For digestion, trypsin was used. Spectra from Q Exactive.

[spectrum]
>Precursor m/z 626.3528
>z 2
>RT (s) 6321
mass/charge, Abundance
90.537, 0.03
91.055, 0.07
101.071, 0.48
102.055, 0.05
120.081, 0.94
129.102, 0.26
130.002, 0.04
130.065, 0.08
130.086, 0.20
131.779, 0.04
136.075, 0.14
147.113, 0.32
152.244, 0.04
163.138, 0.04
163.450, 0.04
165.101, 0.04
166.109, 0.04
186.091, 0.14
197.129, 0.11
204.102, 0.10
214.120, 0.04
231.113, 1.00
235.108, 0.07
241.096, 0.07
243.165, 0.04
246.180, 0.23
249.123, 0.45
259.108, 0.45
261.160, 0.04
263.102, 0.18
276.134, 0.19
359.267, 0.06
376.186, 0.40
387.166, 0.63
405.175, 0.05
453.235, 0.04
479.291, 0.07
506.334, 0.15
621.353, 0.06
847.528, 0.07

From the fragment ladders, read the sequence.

Precursor m/z = 626.3528, charge = 2+, neutral mass = 1250.691 Da.

Take water plus a proton (19.018) as the start and read the y series from the C-terminus:
y1 147.113: +128.095 = K
y2 246.180: +99.067 = V
y3 359.267: +113.087 = L/I
y4 506.334: +147.067 = F
y5 621.353: +115.019 = D
y7 847.528: +226.175 = a gap consistent with L/I + L/I
From the last y ion to the intact peptide (MH+): 404.17 = an open gap

Result: [404.17][226.175]DFLVK, incomplete where a mass is shown. Each L may be isoleucine.

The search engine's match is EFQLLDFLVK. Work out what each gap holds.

404.17 Da is EFQ, whose residues add up to 404.170.
226.175 Da is LL, whose residues add up to 226.168.
The whole peptide comes to 1250.691 Da, against 1250.691 measured.

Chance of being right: 0.99
Assignments: 101.071 (imm(Q)) | 102.055 (a1) | 120.081 (imm(F)) | 129.102 (y1-H2O) | 130.086 (y1-NH3) | 147.113 (y1) | 235.108 (internal DF-CO) | 246.180 (y2) | 249.123 (a2) | 259.108 (b2-H2O) | 261.160 (internal FL) | 263.102 (internal DF) | 276.134 (internal FQ) | 359.267 (y3) | 376.186 (internal LDF) | 387.166 (b3-H2O) | 405.175 (b3) | 479.291 (y8-H2O++) | 506.334 (y4) | 621.353 (y5) | 847.528 (y7)